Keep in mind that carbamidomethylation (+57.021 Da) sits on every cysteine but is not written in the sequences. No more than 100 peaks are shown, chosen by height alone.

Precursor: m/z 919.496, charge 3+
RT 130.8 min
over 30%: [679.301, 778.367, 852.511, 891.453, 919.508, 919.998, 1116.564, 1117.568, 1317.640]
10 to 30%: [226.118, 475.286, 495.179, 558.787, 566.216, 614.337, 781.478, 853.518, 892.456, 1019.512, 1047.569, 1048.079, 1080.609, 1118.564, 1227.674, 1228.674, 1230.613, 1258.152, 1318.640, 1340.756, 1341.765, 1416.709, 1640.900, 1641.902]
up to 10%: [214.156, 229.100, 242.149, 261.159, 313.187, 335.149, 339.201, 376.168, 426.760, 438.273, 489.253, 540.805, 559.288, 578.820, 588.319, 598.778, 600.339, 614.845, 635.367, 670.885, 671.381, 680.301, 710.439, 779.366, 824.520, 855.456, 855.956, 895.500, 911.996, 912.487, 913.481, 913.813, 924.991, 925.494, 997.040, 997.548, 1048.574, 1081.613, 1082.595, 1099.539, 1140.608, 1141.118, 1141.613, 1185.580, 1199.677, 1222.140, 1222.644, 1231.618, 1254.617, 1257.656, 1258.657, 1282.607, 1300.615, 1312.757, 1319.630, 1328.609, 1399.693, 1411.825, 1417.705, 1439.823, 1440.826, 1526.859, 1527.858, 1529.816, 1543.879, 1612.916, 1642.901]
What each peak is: y(2) +CR at 335.149 | y(3) +C at 495.179 | y(4) +A at 566.216 | y(5) +L at 679.301 | y(6) +V at 778.367 | y(7) +L at 891.453 | y(8) +Q at 1019.512 | y(9) +P at 1116.564 | y(9)(2+) at 558.787 | y(10) +N at 1230.613 | y(11) +S at 1317.640 | y(12) +V at 1416.709 | b(6) at 710.439 | b(7) +A at 781.478 | b(8) +A at 852.511 | b(8)(2+) at 426.760 | b(9)(2+) +P at 475.286 | b(10) +M at 1080.609 | b(10)(2+) at 540.805 | b(11) +F at 1227.674 | b(11)(2+) at 614.337 | b(12) +L at 1340.756 | b(12)(2+) at 670.885 | b(13) +V at 1439.823 | b(14) +S at 1526.859 | b(15) +N at 1640.900 | y(9)-NH3 at 1099.539 | y(11)-NH3 at 1300.615 | y(12)-NH3 at 1399.693 | b(17)-NH3(2+) at 924.991 | a(8) at 824.520 | a(11) at 1199.677 | a(12) at 1312.757 | a(13) at 1411.825 | a(15) at 1612.916 | p-H2O(3+) at 913.481 | QL-CO internal at 214.156 | PQ internal at 226.118 | PM internal at 229.100 | QL internal at 242.149 | FL internal at 261.159 | PQL internal at 339.201 | PMF internal at 376.168 | PQLV internal at 438.273 | PMFL internal at 489.253 | PMFLV internal at 588.319 | y(9)(2+) 13C at 559.288 | b(12)(2+) 13C at 671.381 | y(5) 13C at 680.301 | y(6) 13C at 779.366 | b(8) 13C at 853.518 | y(7) 13C at 892.456 | p-H2O(3+) 13C at 913.813 | b(17)-NH3(2+) 13C at 925.494 | b(10) 13C at 1081.613 | y(9) 13C at 1117.568 | y(9) 13C2 at 1118.564 | b(11) 13C at 1228.674 | y(10) 13C at 1231.618 | y(11) 13C at 1318.640 | b(12) 13C at 1341.765 | y(12) 13C at 1417.705 | b(13) 13C at 1440.826 | b(14) 13C at 1527.858 | b(15) 13C at 1641.902 | b(15) 13C2 at 1642.901
Peptide candidates:
1) LRLPMVAAPMFLVSNPQLVLACCR [very high]
Matched intensity: 76%; Bond coverage: 17 of 23; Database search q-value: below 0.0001; Protein's organism: Pseudomonas aeruginosa; Observed mass: 2755.466 Da

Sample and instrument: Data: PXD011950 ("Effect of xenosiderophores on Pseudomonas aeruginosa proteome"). Sample from Pseudomonas aeruginosa PAO1. The sample: strain: PAO1; material: cell lysate; medium: iron-starvation medium. Enzyme: trypsin. Which instrument? Q Exactive.